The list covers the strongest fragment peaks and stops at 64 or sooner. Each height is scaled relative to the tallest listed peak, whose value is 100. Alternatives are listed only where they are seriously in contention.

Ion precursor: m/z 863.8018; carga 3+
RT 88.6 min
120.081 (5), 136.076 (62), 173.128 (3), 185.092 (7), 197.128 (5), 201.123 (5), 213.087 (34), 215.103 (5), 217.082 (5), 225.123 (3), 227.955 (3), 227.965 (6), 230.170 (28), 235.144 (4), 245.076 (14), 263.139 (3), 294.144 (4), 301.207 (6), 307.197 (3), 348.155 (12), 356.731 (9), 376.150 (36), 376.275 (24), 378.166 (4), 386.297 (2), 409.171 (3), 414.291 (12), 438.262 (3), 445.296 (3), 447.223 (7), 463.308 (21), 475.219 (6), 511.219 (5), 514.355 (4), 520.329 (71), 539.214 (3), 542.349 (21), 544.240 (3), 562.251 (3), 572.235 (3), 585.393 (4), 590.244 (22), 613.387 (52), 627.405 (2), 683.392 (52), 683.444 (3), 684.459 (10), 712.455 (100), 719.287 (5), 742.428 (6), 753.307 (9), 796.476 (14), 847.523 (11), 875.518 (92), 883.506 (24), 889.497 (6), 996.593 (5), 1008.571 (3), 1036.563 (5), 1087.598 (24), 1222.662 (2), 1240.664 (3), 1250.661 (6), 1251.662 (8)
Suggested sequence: (tmt)-ALQAVYPDYVDELSLYGSK(tmt) (near certain)
Modifications: a TMT 6/10/11-plex tag on the N-terminus and a TMT 6/10/11-plex tag on K19 | Molecular formula: C114[13C]8H187N23[15N]2O36 | Error: +2.2 ppm | Explained intensity: 88% | Bond coverage: 16 of 18 | Source protein: Glycogen [starch] synthase (Glys, Q9VFC8) | Location: 643-661 | Order not fixed by the main ion series: P7-D8, D11-E12
Matched peaks: 712.46 (b5); 875.52 (b6); 520.33 (y3); 136.08 (imm Y); 613.39 (b4); 683.39 (y4); 376.15 (internal-YPD); 213.09 (internal-PD); 230.17 (tag ion); 1087.60 (b8); 883.51 (y6); 376.28 (y1); 590.24 (internal-PDYVD); 463.31 (y2); 542.35 (b3); 245.08 (internal-DE); 796.48 (y5); 414.29 (b2); 847.52 (a6); 684.46 (a5); 1251.66 (b9 iso1); 185.09 (internal-PD-CO); 1250.66 (b9); 301.21 (b1); 475.22 (internal-VYPD); 217.08 (internal-DE-CO); 719.29 (internal-PDYVDE); 996.59 (y7); 201.12 (internal-LS); 215.10 (internal-VD); 235.14 (internal-VY-CO); 585.39 (a4); 378.17 (internal-DYV); 514.36 (a3); 173.13 (internal-LS-CO); 539.21 (internal-YPDY); 1240.66 (y9); 445.30 (y2-H2O); 263.14 (internal-VY); 1222.66 (y9-H2O); 386.30 (a2)

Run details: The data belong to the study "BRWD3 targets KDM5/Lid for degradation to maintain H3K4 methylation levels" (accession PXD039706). Sample from Drosophila melanogaster. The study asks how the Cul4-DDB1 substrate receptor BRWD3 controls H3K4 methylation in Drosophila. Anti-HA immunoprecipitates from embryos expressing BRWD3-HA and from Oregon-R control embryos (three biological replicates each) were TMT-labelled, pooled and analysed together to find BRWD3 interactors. Experimental condition: material: embryos; time: 18-24 h after egg laying; extract: anti-HA immunoprecipitation; mixed conditions: BRWD3-HA IP and Oregon-R control IP, 3 replicates each. Proteins were subjected to digestion with trypsin. Recorded with HCD fragmentation (instrument: Orbitrap Fusion).